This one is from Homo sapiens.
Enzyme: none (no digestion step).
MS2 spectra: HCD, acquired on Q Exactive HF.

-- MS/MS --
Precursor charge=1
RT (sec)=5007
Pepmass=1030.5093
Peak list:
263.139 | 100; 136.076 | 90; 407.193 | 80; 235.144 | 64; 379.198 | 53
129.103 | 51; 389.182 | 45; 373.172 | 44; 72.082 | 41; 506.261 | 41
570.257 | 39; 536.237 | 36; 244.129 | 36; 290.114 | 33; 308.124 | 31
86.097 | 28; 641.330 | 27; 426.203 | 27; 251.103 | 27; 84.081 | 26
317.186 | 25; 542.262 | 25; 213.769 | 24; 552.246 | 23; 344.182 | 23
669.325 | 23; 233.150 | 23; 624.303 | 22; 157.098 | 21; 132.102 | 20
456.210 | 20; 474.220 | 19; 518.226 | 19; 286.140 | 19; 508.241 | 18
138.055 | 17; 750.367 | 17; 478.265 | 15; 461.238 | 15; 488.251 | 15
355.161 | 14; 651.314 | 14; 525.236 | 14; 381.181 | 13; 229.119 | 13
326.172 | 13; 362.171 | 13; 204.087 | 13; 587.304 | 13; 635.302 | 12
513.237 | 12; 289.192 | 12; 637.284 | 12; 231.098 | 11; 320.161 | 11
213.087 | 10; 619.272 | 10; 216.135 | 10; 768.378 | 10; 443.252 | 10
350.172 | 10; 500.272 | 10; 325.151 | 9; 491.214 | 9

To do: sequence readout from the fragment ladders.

The precursor is at m/z 1030.5093, its charge is 1+, and its neutral mass is 1029.502 Da.

The y ladder begins at 19.018 (water plus a proton) and is read from the C-terminus:
y1 132.102: +113.084 = L/I
y2 233.150: +101.048 = T
y? 768.378: +535.228 = residues left unassigned
Difference between MH+ and the last y ion: 262.13 = a gap, perhaps V + Y

b series (read from the N-terminus; start 1.007, a proton):
b2 263.139: +262.132 = a gap, perhaps V + Y
b3 426.203: +163.064 = Y
b4 513.237: +87.034 = S
b5 570.257: +57.020 = G
b6 669.325: +99.068 = V
From the final b ion to the whole peptide (MH+ minus water): 343.17 = residues left unassigned

Joining the ladders at b 669.325 and y 233.150: 129.04 = E

From these steps alone: <gap 262.132>YSGVETL. Read L as L or I.

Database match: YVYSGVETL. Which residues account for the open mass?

The gap of 262.132 is YV, calculated 262.132.
Its calculated mass is 1029.502 Da, and the precursor gives 1029.502.

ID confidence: very strong
Assigned peaks: imm(V) (72.082), imm(L/I) (86.097), y1 (132.102), imm(Y) (136.076), y2 (233.150), a2 (235.144), int. SGV (244.129), b2 (263.139), int. GVE (286.140), int. YSG-H2O (290.114), int. YSG (308.124), y3-H2O (344.182), int. VYS (350.172), int. SGVE (373.172), int. VYSG (407.193), b3 (426.203), y4-H2O (443.252), y5-H2O (500.272), b4 (513.237), a5 (542.262), b5-H2O (552.246), b5 (570.257), y6-H2O (587.304), a6 (641.330), b6-H2O (651.314), b6 (669.325), y7-H2O (750.367), y7 (768.378)